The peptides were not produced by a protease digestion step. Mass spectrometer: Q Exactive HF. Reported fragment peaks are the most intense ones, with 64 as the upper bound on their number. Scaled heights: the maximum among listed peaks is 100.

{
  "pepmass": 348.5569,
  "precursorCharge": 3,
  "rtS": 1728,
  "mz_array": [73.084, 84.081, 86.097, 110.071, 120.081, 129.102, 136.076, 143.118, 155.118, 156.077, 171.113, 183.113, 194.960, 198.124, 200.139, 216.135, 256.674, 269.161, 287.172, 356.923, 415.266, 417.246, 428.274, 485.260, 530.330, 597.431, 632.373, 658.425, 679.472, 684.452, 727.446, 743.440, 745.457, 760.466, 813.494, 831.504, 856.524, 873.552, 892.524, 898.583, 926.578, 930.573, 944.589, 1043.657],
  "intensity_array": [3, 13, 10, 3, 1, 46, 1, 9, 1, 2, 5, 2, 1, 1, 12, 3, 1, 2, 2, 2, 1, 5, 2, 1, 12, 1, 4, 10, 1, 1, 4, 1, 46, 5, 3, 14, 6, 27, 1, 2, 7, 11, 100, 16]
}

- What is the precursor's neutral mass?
  The value is 1042.649 Da, the product of (m/z − 1.00728) and 3.

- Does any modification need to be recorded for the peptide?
  The answer is no.

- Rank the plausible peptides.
    VAKSKLREL - very strong, 99%

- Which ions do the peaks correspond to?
  - imm. K-NH3, 84.081
- imm. L/I, 86.097
- a2+, 143.118
- b2+, 171.113
- internal-KS-H2O, 198.124
- internal-AK, 200.139
- internal-KS, 216.135
- internal-AKS-H2O, 269.161
- internal-AKS, 287.172
- internal-AKSK, 415.266
- y3+, 417.246
- y7-H2O++, 428.274
- y4+, 530.330
- y5+, 658.425
- y6-H2O+, 727.446
- y6+, 745.457
- y7-NH3+, 856.524
- y7+, 873.552
- y8-H2O+, 926.578
- y8+, 944.589
- precursor+, 1043.657